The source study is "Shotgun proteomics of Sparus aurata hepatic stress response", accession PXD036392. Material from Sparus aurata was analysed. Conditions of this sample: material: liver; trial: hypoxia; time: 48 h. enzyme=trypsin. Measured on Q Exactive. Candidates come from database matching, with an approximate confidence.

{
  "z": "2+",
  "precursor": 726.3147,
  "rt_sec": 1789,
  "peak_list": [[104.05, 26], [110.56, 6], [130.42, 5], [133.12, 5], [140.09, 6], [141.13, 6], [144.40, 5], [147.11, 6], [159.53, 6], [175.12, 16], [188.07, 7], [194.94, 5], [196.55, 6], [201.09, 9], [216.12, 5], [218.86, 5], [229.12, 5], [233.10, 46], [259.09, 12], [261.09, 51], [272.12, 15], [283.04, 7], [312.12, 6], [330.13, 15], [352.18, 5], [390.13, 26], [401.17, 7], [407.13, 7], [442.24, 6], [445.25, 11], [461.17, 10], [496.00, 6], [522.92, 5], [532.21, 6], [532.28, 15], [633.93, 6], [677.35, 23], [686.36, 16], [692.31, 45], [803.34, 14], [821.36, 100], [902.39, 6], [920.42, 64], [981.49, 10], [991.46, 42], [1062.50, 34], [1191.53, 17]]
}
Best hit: MEEAAVEC[+57.0215]SGNVR, secure, 99%
Mass error: -2.2 ppm
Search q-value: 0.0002
Explained peaks: y1 175.12; y4 445.25; y5 532.28; y6 692.31; y7 821.36; y8 920.42; y9 991.46; y10 1062.50; y11 1191.53; b2 261.09; b3 390.13; b4 461.17; b5 532.21; y7-H2O 803.34; a2 233.10; internal EA 201.09; internal VE 229.12; internal EE 259.09; internal EAA 272.12; internal EEA-H2O 312.12; internal EEA 330.13; internal EEAA 401.17; M immonium 104.05